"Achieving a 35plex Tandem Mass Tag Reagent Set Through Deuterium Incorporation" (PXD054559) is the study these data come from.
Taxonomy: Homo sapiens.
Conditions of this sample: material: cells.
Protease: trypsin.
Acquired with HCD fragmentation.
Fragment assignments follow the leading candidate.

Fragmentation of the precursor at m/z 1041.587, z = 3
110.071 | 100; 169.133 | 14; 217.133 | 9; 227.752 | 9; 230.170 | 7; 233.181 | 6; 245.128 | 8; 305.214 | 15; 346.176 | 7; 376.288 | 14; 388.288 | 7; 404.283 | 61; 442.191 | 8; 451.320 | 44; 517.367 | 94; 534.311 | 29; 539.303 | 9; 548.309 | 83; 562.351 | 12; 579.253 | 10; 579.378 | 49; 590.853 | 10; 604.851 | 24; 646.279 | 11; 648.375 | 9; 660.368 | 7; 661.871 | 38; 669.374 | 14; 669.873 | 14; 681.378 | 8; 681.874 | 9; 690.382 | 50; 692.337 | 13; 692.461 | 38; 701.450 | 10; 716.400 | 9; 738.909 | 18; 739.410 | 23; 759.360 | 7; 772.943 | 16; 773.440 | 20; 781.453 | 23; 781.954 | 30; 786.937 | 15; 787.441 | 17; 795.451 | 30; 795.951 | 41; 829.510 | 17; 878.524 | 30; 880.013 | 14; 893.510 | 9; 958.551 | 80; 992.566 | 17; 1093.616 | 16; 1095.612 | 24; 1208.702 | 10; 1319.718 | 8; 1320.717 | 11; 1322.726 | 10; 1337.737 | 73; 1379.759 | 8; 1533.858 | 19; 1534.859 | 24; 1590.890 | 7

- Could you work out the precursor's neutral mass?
  The neutral mass is 3121.739 Da, from (m/z − 1.00728) × 3.

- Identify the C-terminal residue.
  K = lysine.

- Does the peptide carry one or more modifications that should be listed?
  Yes. Present: a TMTpro tag on the N-terminus and a TMTpro tag on K23.

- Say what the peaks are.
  [(451.320, "y1"), (579.378, "y2"), (692.461, "y3"), (878.524, "y5"), (992.566, "y6"), (1093.616, "y7"), (1337.737, "y9"), (669.374, "y9(2+)"), (1533.858, "y11"), (404.283, "b1"), (517.367, "b2"), (701.450, "b4"), (829.510, "b5"), (958.551, "b6"), (1095.612, "b7"), (548.309, "b7(2+)"), (1208.702, "b8"), (604.851, "b8(2+)"), (1322.726, "b9"), (661.871, "b9(2+)"), (1379.759, "b10"), (690.382, "b10(2+)"), (738.909, "b11(2+)"), (795.451, "b12(2+)"), (893.510, "b14(2+)"), (562.351, "y2-NH3"), (1319.718, "y9-H2O"), (1320.717, "y9-NH3"), (660.368, "y9-H2O(2+)"), (539.303, "b7-H2O(2+)"), (681.378, "b10-H2O(2+)"), (681.874, "b10-NH3(2+)"), (786.937, "b12-NH3(2+)"), (376.288, "a1"), (217.133, "internal PF-CO"), (245.128, "internal PF"), (346.176, "internal PFT"), (442.191, "internal PSQE"), (579.253, "internal PSQEH"), (646.279, "internal PFTNGE"), (692.337, "internal PSQEHL"), (110.071, "immonium H"), (305.214, "cleaved tag"), (669.873, "y9(2+) isotope"), (739.410, "b11(2+) isotope"), (787.441, "b12-NH3(2+) isotope"), (795.951, "b12(2+) isotope"), (1534.859, "y11 isotope")]

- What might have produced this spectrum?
  (+304.21)-VIPSQEHLNGPLPVPFTNGEIQK(+304.21)
Assignment confidence: near certain

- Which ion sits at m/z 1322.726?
  m/z: 1322.726 | Ion: b9 | Description: the first 9 residues (VIPSQEHLN), charge 1+